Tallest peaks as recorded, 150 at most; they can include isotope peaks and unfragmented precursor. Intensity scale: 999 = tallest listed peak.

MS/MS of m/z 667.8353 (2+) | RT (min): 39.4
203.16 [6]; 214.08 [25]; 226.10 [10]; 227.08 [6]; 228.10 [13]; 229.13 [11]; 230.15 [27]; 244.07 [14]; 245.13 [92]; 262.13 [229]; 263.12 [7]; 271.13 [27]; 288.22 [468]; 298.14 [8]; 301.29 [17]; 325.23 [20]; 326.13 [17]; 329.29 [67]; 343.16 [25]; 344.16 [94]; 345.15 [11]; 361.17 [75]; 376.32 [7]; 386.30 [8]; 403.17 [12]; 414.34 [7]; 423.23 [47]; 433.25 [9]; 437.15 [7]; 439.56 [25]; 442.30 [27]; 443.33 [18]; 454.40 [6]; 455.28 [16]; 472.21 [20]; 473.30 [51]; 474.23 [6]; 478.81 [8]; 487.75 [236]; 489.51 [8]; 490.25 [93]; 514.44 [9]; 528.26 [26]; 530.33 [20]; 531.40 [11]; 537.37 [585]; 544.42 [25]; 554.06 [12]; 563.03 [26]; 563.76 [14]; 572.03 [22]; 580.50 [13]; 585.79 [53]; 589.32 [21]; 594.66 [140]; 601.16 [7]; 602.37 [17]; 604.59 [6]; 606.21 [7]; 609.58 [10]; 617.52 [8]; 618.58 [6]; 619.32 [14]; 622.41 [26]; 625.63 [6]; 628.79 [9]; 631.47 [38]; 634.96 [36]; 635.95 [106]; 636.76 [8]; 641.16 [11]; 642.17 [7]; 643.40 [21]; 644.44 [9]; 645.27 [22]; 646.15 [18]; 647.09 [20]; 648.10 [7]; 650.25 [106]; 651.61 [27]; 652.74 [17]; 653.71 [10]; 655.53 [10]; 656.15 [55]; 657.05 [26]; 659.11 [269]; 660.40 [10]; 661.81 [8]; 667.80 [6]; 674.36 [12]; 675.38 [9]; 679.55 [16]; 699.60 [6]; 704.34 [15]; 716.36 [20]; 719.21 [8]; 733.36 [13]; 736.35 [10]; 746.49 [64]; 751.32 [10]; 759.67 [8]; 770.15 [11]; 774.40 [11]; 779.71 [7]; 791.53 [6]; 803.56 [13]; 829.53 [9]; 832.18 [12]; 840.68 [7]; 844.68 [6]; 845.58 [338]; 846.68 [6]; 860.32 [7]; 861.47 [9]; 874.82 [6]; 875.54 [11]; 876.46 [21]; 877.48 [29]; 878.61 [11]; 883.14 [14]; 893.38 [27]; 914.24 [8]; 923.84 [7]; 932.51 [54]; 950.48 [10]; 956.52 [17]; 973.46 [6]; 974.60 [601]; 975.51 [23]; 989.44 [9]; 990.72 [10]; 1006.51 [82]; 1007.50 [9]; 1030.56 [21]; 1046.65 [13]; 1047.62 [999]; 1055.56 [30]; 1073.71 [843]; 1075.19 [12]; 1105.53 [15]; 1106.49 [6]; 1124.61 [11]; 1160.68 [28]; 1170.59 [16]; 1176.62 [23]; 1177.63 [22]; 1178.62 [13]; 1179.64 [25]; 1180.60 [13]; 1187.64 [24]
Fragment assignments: 262.13 y2 +NE | 361.17 y3 +V | 490.25 y4 +E | 589.32 y5 +V | 1006.51 y10 | 329.29 b1 +[+229.1629]-V | 544.42 b4 +GGT | 631.47 b5 +S | 746.49 b6 +D | 845.58 b7 +V | 974.60 b8 +E | 1073.71 b9 +V | 1187.64 b10 +N | 245.13 y2-NH3 | 343.16 y3-H2O | 344.16 y3-NH3 | 472.21 y4-H2O | 473.30 y4-NH3 | 932.51 y9-NH3 | 1055.56 b9-H2O | 659.11 prec-H2O^2+ | 474.23 y4-NH3 M+1 | 846.68 b7 M+1 | 975.51 b8 M+1 | 1007.50 y10 M+1
Putative peptide: [+229.1629]-VGGTSDVEVNE (0.99)
Explained intensity: 42%
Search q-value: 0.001
From protein: 60 kDa heat shock protein, mitochondrial (HSPD1, P10809)
Protein positions: 406-416
Observed mass: 1333.656 Da
Peptide ends: one end was not made by the enzyme

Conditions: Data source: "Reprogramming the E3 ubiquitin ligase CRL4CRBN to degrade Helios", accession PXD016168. The biological material was derived from Homo sapiens. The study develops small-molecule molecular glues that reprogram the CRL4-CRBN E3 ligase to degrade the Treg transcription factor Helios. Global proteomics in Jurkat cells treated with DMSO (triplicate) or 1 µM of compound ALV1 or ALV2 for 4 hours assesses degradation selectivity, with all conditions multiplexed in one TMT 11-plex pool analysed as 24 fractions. Experimental condition: run type: fraction series; strain: Jurkat; material: cells; health: T-cell acute lymphoblastic leukemia cell line; time: 4 hours; tmt channels: vehicle (DMSO) x3, ALV1 1 µM, ALV2 1 µM; fraction: 17. The peptides result from digestion with trypsin. Instrument: Orbitrap Fusion Lumos, CID. Fragment masses are of low resolution, good to about 0.5 m/z.